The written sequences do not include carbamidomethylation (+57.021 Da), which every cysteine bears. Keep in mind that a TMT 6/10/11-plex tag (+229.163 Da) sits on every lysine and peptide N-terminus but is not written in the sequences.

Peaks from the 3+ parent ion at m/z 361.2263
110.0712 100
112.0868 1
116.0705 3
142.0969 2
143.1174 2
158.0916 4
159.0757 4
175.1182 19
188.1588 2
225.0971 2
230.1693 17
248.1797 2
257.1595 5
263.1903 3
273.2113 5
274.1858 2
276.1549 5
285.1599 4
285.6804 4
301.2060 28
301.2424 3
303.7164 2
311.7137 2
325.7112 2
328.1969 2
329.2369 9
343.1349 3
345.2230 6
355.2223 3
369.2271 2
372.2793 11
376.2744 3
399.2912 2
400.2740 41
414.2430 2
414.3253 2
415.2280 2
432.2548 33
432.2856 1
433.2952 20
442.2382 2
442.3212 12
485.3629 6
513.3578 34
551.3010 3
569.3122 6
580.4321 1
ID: AVLHSAVR (0.99)
Elemental formula: C45[13C]4H85N14[15N]O12; Mass error: -3.3 ppm; Species: Mus musculus
Ion assignments:
110.0712: immonium H
112.0868: immonium R-NH3
158.0916: y1-NH3
159.0757: int SA
175.1182: y1
225.0971: int HS
230.1693: tag ion
257.1595: y2-NH3
273.2113: a1
274.1858: y2
276.1549: y5-H2O^2+
285.1599: y5^2+
301.2060: b1
325.7112: b4^2+
328.1969: y3-NH3
345.2230: y3
355.2223: precursor-H2O^3+
369.2271: b5^2+
372.2793: a2
400.2740: b2
414.2430: y4-H2O
415.2280: y4-NH3
432.2548: y4
485.3629: a3
513.3578: b3
551.3010: y5-H2O
569.3122: y5

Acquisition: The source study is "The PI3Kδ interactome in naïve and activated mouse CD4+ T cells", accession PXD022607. The biological source of the sample is Mus musculus. Conditions of this sample: material: CD4+ T cell blasts; extract: streptavidin affinity purification; mixed: p110δ-AviTag vs control pull-down, unstimulated vs TCR-stimulated. Proteins were proteolysed with trypsin. The spectra come from Q Exactive Plus, and fragmentation was by HCD.